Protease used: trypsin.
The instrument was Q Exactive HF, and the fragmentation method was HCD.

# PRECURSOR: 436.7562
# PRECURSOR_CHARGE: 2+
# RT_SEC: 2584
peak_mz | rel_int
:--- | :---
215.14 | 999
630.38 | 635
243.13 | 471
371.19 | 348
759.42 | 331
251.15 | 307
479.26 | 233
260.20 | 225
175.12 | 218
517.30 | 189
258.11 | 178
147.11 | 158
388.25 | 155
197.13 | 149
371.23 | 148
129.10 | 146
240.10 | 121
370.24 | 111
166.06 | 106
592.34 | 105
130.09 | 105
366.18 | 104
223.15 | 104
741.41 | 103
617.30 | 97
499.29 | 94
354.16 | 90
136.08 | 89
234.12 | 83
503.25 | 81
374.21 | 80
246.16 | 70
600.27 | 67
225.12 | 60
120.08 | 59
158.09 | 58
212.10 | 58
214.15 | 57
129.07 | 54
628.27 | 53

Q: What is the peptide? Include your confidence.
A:
1) LELEQLK (prob. 99%)

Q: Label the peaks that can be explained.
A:
147.11,y1
260.20,y2
388.25,y3
517.30,y4
630.38,y5
759.42,y6
243.13,b2
129.10,y1-H2O
130.09,y1-NH3
370.24,y3-H2O
371.23,y3-NH3
499.29,y4-H2O
741.41,y6-H2O
225.12,b2-H2O
215.14,a2
240.10,internal EQ-H2O
258.11,internal EQ
371.19,internal LEQ